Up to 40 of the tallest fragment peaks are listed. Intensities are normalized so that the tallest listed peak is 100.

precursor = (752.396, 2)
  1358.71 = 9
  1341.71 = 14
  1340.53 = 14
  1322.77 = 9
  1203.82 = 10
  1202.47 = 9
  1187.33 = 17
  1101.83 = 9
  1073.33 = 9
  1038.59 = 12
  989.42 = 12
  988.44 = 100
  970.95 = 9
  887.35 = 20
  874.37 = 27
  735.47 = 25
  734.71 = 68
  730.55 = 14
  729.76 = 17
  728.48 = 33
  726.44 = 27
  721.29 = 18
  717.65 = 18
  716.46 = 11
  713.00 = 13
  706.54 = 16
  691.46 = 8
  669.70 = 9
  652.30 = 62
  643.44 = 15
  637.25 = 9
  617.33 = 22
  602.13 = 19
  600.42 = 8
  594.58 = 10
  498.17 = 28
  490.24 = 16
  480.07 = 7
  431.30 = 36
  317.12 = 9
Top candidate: SITTLNEQWNGLK [firm]
PTMs: none
Molecular formula: C66H106N18O22
Calculated mass: 1502.7729 Da
Intensity explained: 48%
Protein: Aconitate hydratase (Tb10.61.2880, Q388J9)
Residues: 619-631
Species: Trypanosoma brucei
Observed mass: 1502.777 Da
Residues whose order the peaks leave open: S1-I2, T4-L5, E7-Q8, G11-K13
Explained peaks:
* 317.12 = y3+
* 431.30 = y4+
* 498.17 = b5-H2O+
* 600.42 = y5-NH3+
* 617.33 = y5+
* 643.44 = y11-H2O++
* 652.30 = y11++
* 874.37 = y7+
* 887.35 = b8+
* 988.44 = y8+
* 989.42 = y8+ 13C
* 1073.33 = b9+
* 1202.47 = y10+
* 1340.53 = b12-NH3+
* 1341.71 = b12-NH3+ 13C

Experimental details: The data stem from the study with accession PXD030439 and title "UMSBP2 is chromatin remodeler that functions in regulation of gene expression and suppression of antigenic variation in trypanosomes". Species sampled: Trypanosoma brucei. Conditions of this sample: material: cell lysate; treatment: affinity pull-down with TbUMSBP2 bait; extract: high-salt eluate, SDS-PAGE gel band, tryptic digest. enzyme=trypsin. Acquisition: CID on LTQ Orbitrap. The fragment scans are low resolution (about ±0.5 m/z).